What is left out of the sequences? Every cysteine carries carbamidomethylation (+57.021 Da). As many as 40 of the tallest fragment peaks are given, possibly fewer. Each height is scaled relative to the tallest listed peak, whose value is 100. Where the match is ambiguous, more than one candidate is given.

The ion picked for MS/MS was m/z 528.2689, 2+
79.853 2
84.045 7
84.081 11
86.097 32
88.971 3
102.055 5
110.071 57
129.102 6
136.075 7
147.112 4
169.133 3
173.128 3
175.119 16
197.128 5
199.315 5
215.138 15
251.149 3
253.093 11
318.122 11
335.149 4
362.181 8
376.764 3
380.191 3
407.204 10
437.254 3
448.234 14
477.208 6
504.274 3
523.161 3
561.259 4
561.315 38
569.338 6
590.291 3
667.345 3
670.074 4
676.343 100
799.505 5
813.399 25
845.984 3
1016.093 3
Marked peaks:
  84.045 imm(E-H2O)
  86.097 imm(L/I)
  102.055 a1
  110.071 imm(H)
  175.119 y1
  215.138 a2
  251.149 LH internal
  253.093 HD internal
  318.122 y2-NH3
  335.149 y2
  362.181 b3-H2O
  380.191 b3
  407.204 y6^2+
  448.234 y3
  477.208 b4-H2O
  561.315 y4
  590.291 b5-H2O
  676.343 y5
  813.399 y6
First choice: ELHDLICR (prob. 99%)
PTMs: only the fixed ones
Molecular formula: C44H74N14O14S
Mass error: +0.3 ppm
Bonds covered: 6 of 7
Observed mass: 1054.523 Da
Order not fixed by the main ion series: E1-L2

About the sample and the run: The specimen is from Schistosoma mansoni. Sample details: material: esophageal fragment of adult worm; time: adult, 45 days after mouse infection. The protease here was trypsin. Mass spectrometer used: Q Exactive HF.